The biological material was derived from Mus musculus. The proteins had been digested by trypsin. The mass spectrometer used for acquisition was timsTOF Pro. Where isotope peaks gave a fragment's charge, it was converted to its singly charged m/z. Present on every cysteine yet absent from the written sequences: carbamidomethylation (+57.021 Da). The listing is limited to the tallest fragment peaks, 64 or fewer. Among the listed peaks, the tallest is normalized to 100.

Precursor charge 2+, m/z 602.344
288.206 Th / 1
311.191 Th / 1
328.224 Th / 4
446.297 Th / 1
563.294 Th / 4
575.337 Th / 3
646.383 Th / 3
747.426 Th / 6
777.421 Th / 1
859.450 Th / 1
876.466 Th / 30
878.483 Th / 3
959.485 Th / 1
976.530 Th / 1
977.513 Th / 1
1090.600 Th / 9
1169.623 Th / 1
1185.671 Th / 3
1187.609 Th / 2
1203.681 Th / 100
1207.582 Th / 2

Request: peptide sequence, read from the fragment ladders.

Precursor m/z = 602.344, charge = 2+, neutral mass = 1202.673 Da.

The y series is read from the C-terminus and starts from water plus a proton (19.018):
y ion 446.297: +427.279 = a gap, not read here
y ion 575.337: +129.040 = E
y ion 646.383: +71.046 = A
y ion 747.426: +101.043 = T
y ion 876.466: +129.040 = E
y ion 1090.600: +214.134 = perhaps L/I + T (order unknown)
Intact peptide (MH+) less the final y ion: 113.08 = L/I

These singly charged ions give only part of the sequence: L<214.134>ETAE<427.279>. L = Leu or Ile.

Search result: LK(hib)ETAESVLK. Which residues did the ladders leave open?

The gap of 214.134 is K(hib), calculated 214.132.
The gap of 427.279 is SVLK, calculated 427.279.
Whole peptide: calculated 1202.676 Da, measured 1202.673.

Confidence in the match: 0.90
Fragment matches: 446.297 -> y4, 575.337 -> y5, 646.383 -> y6, 747.426 -> y7, 876.466 -> y8, 1090.600 -> y9, 328.224 -> b2, 859.450 -> y8-NH3, 311.191 -> b2-NH3, 1203.681 -> precursor